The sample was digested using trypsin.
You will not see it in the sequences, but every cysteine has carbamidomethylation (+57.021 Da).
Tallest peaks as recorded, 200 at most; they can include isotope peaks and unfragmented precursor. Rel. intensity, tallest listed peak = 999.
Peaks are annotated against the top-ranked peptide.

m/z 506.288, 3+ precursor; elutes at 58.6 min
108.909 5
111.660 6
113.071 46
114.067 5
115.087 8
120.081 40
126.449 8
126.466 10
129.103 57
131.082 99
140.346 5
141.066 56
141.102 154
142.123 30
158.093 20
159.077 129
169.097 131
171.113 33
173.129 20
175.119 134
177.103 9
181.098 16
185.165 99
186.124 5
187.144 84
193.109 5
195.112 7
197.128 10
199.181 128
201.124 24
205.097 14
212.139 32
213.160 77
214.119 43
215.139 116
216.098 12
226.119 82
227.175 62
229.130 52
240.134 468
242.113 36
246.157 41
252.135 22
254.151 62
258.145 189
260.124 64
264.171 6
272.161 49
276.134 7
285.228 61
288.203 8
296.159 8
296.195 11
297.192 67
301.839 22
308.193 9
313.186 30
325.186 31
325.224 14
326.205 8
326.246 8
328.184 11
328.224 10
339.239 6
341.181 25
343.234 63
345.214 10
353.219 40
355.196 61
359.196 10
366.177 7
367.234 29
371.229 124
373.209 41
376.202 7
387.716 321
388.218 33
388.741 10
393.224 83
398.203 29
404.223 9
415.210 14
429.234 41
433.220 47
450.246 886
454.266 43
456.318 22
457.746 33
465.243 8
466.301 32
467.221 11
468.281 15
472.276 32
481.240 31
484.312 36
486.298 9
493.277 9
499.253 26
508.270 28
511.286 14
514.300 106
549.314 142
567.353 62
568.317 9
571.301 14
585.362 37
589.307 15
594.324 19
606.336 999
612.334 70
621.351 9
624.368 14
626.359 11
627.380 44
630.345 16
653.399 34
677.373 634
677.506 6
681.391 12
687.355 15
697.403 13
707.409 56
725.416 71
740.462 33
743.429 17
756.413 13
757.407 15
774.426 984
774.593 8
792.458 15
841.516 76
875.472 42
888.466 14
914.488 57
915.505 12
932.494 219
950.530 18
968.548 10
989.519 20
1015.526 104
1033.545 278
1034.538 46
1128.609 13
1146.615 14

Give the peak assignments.
175.119  y1 +R
246.157  y2 +A
393.224  y3 +F
450.246  y4 +G
549.314  y5 +V
606.336  y6 +G
677.373  y7 +A
774.426  y8 +P
387.716  y8^2
875.472  y9 +T
932.494  y10 +G
1033.545  y11 +T
159.077  b2 +GT
258.145  b3 +V
371.229  b4 +I
484.312  b5 +I
585.362  b6 +T
743.429  b8 +GT
968.548  b11 +PAG
158.093  y1-NH3
229.130  y2-NH3
376.202  y3-NH3
433.220  y4-NH3
589.307  y6-NH3
429.234  y9-H2O^2
914.488  y10-H2O
457.746  y10-H2O^2
1015.526  y11-H2O
508.270  y11-H2O^2
1128.609  y12-H2O
621.351  y13-H2O^2
141.066  b2-H2O
240.134  b3-H2O
353.219  b4-H2O
466.301  b5-H2O
567.353  b6-H2O
624.368  b7-H2O
725.416  b8-H2O
950.530  b11-H2O
131.082  a2
343.234  a4
456.318  a5
141.102  int(PA-CO)
169.097  int(PA)
173.129  int(TV-CO)
177.103  int(GF-CO)
185.165  int(VI-CO)
187.144  int(IT-CO)
197.128  int(IT-H2O)
199.181  int(II-CO)
201.124  int(TV)
205.097  int(GF)
213.160  int(VI)
214.119  int(GVG)
215.139  int(IT)
226.119  int(PAG)
227.175  int(II)
242.113  int(TGT-H2O)
254.151  int(ITG-H2O)
260.124  int(TGT)
272.161  int(ITG)
276.134  int(GFA)
325.186  int(PAGV)
326.246  int(VII)
328.224  int(IIT)
373.209  int(ITGT)
120.081  immonium F
388.218  y8^2+i

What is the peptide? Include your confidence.
GTVIITGTPAGVGFAR
Certainty: near certain
Competing matches: n/a

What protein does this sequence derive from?
Fumarylacetoacetase-like C-terminal domain-containing protein (SMACR_01852, A0A8S9A0D3), residues 245 to 260.

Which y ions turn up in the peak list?
y1, y2, y3, y4, y5, y6, y7, y8, y9, y10 and y11.